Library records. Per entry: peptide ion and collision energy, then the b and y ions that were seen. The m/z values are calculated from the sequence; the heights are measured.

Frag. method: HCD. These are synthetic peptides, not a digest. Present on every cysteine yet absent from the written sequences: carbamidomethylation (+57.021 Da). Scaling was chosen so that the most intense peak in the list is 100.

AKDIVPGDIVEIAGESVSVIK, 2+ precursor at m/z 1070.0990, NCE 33
147.113	10	y1
200.139	28	b2
260.197	12	y2
315.166	54	b3
428.250	51	b4
446.297	14	y4
527.319	79	b5
545.366	3	y5
624.372	2	b6
632.398	19	y6
761.440	2	y7
796.420	10	b8
806.943	8	y16++
818.462	26	y8
856.477	10	y17++
889.499	30	y9
909.504	7	b9
1002.583	18	y10
1008.572	3	b10
1131.626	21	y11
1137.615	7	b11
1230.694	17	y12
1343.778	14	y13
1507.800	2	b15
1515.826	9	y15
1612.879	100	y16
1711.948	7	y17

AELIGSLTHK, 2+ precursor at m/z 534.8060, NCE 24
147.113	5	y1
201.087	47	b2
284.172	5	y2
314.171	63	b3
378.224	5	y7++
385.219	5	y3
427.255	14	b4
434.766	53	y8++
484.277	2	b5
498.303	2	y4
499.287	7	y9++
585.336	9	y5
642.357	100	y6
755.441	53	y7
868.525	35	y8
922.499	2	b9

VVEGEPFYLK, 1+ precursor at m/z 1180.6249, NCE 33
147.113	4	y1
199.144	7	b2
260.197	5	y2
328.187	3	b3
385.208	5	b4
423.260	22	y3
514.251	14	b5
570.329	5	y4
611.304	4	b6
667.381	100	y5
758.372	9	b7
796.424	3	y6
853.445	14	y7
921.435	8	b8
982.488	10	y8
1034.519	4	b9
1081.556	1	y9

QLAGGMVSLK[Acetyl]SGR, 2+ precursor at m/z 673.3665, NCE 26
175.119	1	y1
232.140	7	y2
242.150	34	b2
313.187	21	b3
319.172	21	y3
370.208	3	b4
394.735	3	y7++
427.230	1	b5
460.255	1	y8++
488.766	1	y9++
489.278	21	y4
517.277	3	y10++
552.795	8	y11++
558.270	4	b6
602.362	15	y5
609.337	4	y12++
657.339	5	b7
689.394	95	y6
788.462	61	y7
919.503	17	y8
976.524	19	y9
1033.546	56	y10
1104.583	100	y11
1217.667	3	y12

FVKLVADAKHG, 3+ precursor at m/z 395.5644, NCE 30
206.619	64	y4++
213.098	100	y2
247.144	14	b2
264.132	8	y5++
299.651	10	y6++
341.193	17	y3
349.185	5	y7++
375.239	9	b3
405.727	3	y8++
412.230	24	y4
469.775	41	y9++
488.323	31	b4
519.309	10	y10++
527.257	25	y5
587.392	11	b5
598.294	36	y6
697.363	31	y7
810.447	25	y8

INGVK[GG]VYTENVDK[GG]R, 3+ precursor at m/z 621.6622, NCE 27
175.119	13	y1
228.134	39	b2
285.156	28	b3
316.180	4	y4++
373.201	7	y5++
384.224	6	b4
417.257	67	y2
437.723	4	y6++
488.246	21	y7++
532.284	100	y3
569.778	12	y8++
619.312	6	y9++
626.362	8	b5
631.352	45	y4
725.430	18	b6
740.381	76	y10++
745.395	84	y5
789.915	17	y11++
818.426	72	y12++
874.438	52	y6
875.448	88	y13++
888.494	11	b7
975.485	65	y7
989.541	4	b8
1138.549	66	y8
1237.617	32	y9

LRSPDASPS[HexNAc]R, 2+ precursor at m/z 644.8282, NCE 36
175.119	24	y1
270.192	23	b2
357.224	16	b3
562.283	9	y3
569.304	100	b5
588.286	5	y9++
720.352	74	y5
727.373	17	b7
932.432	28	y7
1019.464	42	y8
1114.537	4	b9

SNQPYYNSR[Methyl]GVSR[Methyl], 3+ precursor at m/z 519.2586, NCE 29
202.082	6	b2
330.141	4	b3
402.228	3	y7++
483.759	6	y8++
565.291	11	y9++
613.817	100	y10++
677.847	12	y11++

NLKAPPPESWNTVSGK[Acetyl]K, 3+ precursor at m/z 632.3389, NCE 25
147.113	37	y1
228.134	35	b2
311.190	17	b6++
359.716	10	b7++
427.266	13	b4
461.272	69	y4
524.319	19	b5
560.340	32	y5
617.814	15	b11++
661.388	65	y6
668.338	18	b12++
686.349	13	y12++
761.388	39	b14++
775.431	100	y7
834.441	13	y15++
847.467	31	b8
934.499	66	b9
961.510	17	y8
1048.542	18	y9
1120.579	12	b10

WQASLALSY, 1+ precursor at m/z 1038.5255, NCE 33
182.081	3	y1
315.145	100	b2
386.182	53	b3
473.214	17	b4
566.318	6	y5
586.298	12	b5
657.336	20	b6
770.420	8	b7